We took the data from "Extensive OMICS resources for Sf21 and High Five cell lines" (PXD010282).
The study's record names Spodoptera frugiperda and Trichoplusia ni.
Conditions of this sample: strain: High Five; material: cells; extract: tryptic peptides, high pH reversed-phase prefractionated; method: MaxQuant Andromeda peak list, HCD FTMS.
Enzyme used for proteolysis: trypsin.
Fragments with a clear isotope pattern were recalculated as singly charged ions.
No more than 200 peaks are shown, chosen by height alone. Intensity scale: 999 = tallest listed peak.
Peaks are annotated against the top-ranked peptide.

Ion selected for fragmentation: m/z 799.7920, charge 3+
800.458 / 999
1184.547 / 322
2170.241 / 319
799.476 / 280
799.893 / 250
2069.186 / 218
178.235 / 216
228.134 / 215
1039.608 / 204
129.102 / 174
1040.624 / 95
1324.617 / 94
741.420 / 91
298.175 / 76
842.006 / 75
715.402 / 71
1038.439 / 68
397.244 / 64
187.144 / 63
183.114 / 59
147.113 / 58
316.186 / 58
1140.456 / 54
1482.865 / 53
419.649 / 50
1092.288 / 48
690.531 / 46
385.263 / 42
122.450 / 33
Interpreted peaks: 147.113 y1, 715.402 y6, 1039.608 y9, 1482.865 y13, 842.006 y15++, 2069.186 y19, 2170.241 y20, 228.134 b2, 129.102 y1-H2O, 298.175 ITT-H2O internal, 316.186 ITT internal
Assignment: LNTSDALSITTLKPVKPVKDEK, very likely, 90%
PTMs: none
Chemical formula: C106H185N27O35
Explained intensity: 35%
Order not shown by the fragments: L1-N2, S4-L7, S8-I9, T10-K13, P14-K16, P17-E21